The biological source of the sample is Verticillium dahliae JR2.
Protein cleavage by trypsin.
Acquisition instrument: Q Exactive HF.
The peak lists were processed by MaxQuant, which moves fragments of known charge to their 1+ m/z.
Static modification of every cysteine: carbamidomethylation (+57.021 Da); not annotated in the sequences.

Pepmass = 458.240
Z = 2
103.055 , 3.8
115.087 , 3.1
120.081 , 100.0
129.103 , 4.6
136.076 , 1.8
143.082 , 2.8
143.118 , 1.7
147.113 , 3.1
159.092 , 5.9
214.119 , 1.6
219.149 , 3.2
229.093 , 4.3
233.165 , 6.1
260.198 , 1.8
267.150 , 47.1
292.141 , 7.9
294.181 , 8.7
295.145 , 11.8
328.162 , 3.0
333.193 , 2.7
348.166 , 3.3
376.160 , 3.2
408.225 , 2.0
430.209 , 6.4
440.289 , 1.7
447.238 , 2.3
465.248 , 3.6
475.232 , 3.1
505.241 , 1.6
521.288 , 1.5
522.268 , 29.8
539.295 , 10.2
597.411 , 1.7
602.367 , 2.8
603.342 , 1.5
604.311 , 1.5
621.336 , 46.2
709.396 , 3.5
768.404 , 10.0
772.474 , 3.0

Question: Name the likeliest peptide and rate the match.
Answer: FFVGGNFK [99%]

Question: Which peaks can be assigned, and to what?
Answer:
  147.113 y1
  294.181 y2
  408.225 y3
  465.248 y4
  522.268 y5
  621.336 y6
  768.404 y7
  295.145 b2
  129.103 y1-H2O
  447.238 y4-H2O
  505.241 y5-NH3
  604.311 y6-NH3
  267.150 a2
  214.119 VGG internal
  229.093 GGN internal
  328.162 VGGN internal
  376.160 GGNF internal
  120.081 F immonium

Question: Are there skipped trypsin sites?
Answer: The peptide contains none.